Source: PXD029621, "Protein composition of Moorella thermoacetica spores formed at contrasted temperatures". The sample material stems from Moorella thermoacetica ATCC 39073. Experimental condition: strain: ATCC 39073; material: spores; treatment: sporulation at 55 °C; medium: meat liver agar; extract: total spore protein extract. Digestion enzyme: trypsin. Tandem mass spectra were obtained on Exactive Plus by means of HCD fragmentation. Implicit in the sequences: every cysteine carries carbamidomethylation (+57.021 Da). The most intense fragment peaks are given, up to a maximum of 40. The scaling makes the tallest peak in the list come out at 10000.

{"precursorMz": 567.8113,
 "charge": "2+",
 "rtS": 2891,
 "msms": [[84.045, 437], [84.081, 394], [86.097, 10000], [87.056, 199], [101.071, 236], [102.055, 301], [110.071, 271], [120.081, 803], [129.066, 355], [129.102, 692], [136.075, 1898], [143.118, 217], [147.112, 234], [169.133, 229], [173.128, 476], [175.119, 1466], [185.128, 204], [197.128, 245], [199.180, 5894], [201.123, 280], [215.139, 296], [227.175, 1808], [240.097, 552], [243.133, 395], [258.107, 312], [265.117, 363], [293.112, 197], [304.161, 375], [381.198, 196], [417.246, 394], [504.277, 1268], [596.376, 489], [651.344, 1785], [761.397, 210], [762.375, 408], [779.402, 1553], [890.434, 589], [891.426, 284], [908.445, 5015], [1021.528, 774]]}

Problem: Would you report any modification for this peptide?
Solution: No modification to report.

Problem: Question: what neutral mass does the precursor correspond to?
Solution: It comes to 1133.608 Da, via (m/z − 1.00728) × 2.

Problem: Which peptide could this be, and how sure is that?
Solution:
1) IIEQFSLER (99%)

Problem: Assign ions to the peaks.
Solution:
  84.045 imm(E-H2O)
  86.097 imm(L/I)
  101.071 imm(Q)
  102.055 imm(E)
  120.081 imm(F)
  173.128 internal SL-CO
  175.119 y1
  199.180 a2
  201.123 internal SL
  215.139 internal IE-CO
  227.175 b2
  240.097 internal EQ-H2O
  243.133 internal IE
  258.107 internal EQ
  304.161 y2
  381.198 y6-H2O++
  417.246 y3
  504.277 y4
  651.344 y5
  761.397 y6-H2O
  762.375 y6-NH3
  779.402 y6
  890.434 y7-H2O
  891.426 y7-NH3
  908.445 y7
  1021.528 y8

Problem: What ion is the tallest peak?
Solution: m/z 86.097 is labelled imm(L/I), which refers to the immonium ion of leucine or isoleucine.

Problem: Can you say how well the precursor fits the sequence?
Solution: Error 0.0 ppm vs. calculated m/z 567.8113.